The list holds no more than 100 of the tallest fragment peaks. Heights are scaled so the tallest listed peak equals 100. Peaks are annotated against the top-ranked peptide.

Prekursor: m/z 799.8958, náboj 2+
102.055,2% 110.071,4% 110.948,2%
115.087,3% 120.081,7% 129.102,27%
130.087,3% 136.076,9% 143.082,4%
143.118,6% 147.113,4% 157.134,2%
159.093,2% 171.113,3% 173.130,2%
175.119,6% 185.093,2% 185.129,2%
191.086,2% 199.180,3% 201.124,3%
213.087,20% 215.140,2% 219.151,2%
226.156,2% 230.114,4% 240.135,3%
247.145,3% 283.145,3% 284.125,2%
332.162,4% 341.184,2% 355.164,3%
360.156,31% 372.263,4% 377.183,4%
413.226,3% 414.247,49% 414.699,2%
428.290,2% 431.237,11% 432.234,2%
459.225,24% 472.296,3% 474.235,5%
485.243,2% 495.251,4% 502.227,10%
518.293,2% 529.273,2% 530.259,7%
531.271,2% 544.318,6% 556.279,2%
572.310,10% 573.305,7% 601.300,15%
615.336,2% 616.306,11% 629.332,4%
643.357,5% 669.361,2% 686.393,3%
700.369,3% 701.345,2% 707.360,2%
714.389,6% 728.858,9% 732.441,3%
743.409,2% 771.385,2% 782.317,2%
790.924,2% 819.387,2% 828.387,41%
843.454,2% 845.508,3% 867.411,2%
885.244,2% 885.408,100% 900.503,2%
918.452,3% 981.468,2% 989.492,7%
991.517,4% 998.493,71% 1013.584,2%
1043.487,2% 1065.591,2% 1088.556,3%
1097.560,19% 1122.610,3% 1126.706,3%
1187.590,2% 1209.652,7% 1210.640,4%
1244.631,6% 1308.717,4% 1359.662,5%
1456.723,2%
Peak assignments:
175.12: y(1)
414.25: y(4)
529.27: y(5)
616.31: y(6)
828.39: y(8)
414.70: y(8) 2+
885.41: y(9)
998.49: y(10)
1097.56: y(11)
1244.63: y(12)
1359.66: y(13)
1456.72: y(14)
728.86: y(14) 2+
143.08: b(2)
240.14: b(3)
355.16: b(4)
502.23: b(5)
601.30: b(6)
714.39: b(7)
981.47: y(10)-NH3
115.09: a(2)
474.24: a(5)
573.31: a(6)
686.39: a(7)
143.12: LG-CO internal
171.11: LG internal
185.09: PD-CO internal
213.09: PD internal
219.15: FV-CO internal
247.15: FV internal
284.13: APD internal
360.16: PDF internal
459.23: PDFV internal
572.31: PDFVL internal
629.33: PDFVLG internal
120.08: Imm-F
Candidate sequences:
* AAPDFVLGPDSDPAAR (high, 99%)
Error: +2.1 ppm
Intensity explained: 69%
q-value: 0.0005
Neutral mass: 1597.777 Da

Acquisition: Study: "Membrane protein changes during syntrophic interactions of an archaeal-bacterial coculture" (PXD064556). Species in the dataset: Nitratidesulfovibrio vulgaris str. Hildenborough and Methanococcus maripaludis S2. Digestion protease: trypsin. Precursors were fragmented using HCD; instrument: Orbitrap Exploris 480.